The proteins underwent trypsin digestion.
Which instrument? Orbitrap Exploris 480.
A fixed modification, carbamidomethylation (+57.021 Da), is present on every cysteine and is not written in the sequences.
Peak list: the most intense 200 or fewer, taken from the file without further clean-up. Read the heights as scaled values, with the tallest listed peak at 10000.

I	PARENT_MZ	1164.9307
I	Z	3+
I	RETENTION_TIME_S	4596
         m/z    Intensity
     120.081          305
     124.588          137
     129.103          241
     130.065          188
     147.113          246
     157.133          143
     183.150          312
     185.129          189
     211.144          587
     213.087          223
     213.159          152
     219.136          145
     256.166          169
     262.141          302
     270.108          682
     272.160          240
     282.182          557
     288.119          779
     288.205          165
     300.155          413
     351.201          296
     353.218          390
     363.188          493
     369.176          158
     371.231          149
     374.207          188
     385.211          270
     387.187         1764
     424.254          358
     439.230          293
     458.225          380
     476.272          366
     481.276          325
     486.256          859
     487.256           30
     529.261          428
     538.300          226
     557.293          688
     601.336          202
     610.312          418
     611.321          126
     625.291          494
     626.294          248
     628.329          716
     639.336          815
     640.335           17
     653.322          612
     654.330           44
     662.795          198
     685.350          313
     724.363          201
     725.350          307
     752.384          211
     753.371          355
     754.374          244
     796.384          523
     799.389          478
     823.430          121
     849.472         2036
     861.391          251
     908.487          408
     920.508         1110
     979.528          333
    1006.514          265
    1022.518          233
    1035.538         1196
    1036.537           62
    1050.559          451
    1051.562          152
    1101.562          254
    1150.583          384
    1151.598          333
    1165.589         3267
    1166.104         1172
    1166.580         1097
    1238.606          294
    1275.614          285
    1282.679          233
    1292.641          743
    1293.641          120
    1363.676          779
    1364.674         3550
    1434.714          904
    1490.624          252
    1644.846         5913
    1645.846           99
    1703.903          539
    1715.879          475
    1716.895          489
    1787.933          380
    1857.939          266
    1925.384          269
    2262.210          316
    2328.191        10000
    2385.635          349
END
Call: DTAVVAAGNPNNLVDALAAAPLAAQEDAPIYLTDK (secure)
Molecular formula: C153H246N40O53 | Calculated monoisotopic mass: 3491.7784 Da | Cleavage: one end was not made by the enzyme | Order not shown by the fragments: D1-A3, P10-A19, P21-L22, Q25-E26, P29-I30
Labelled peaks: 147.113 y1 +K; 262.141 y2 +D; 363.188 y3 +T; 476.272 y4 +L; 639.336 y5 +Y; 849.472 y7 +PI; 920.508 y8 +A; 1035.538 y9 +D; 1292.641 y11 +QE; 1363.676 y12 +A; 1434.714 y13 +A; 1644.846 y15 +PL; 1715.879 y16 +A; 288.119 b3 +DTA; 387.187 b4 +V; 486.256 b5 +V; 557.293 b6 +A; 628.329 b7 +A; 685.350 b8 +G; 799.389 b9 +N; 129.103 y1-H2O; 1275.614 y11-NH3; 270.108 b3-H2O; 369.176 b4-H2O; 157.133 internal AL-CO; 183.150 internal PL-CO; 185.129 internal AL; 211.144 internal PL; 213.159 internal LV; 256.166 internal ALA; 272.160 internal TAV; 282.182 internal APL; 300.155 internal DAL; 353.218 internal AAPL; 371.231 internal TAVV; 374.207 internal PIY; 439.230 internal PNNL; 481.276 internal PLAAQ; 538.300 internal PNNLV; 653.322 internal PNNLVD; 487.256 b5 13C; 640.335 y5 13C; 654.330 internal PNNLVD 13C; 1036.537 y9 13C; 1293.641 y11 13C; 1645.846 y15 13C; 1716.895 y16 13C